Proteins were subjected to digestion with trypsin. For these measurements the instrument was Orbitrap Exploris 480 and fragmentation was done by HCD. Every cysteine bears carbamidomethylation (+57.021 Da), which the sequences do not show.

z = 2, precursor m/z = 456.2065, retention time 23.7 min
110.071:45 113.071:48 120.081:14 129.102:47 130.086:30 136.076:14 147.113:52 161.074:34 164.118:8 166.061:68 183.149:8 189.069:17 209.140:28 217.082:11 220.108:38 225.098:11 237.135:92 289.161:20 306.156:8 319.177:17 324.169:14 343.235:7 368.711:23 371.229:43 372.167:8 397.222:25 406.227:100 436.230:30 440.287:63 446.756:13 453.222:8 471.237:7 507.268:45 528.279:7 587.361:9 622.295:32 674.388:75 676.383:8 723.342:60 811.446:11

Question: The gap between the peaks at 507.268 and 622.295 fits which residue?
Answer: The gap comes to 115.027. The residue that fits is aspartate (D), residue mass 115.027.

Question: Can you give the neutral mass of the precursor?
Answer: From (m/z − 1.00728) × 2 we get 910.398 Da.

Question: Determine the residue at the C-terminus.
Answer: R (arginine).

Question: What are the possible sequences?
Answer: GMTDAFGGR
Confidence in the match: almost certain

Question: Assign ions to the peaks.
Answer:
723.342: y(7)
507.268: y(5)
161.074: a(2)
622.295: y(6)
436.230: y(4)
289.161: y(3)
189.069: b(2)
120.081: imm(F)

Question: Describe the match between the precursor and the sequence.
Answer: Using the theoretical m/z of 456.2056, one obtains an error of +1.9 ppm.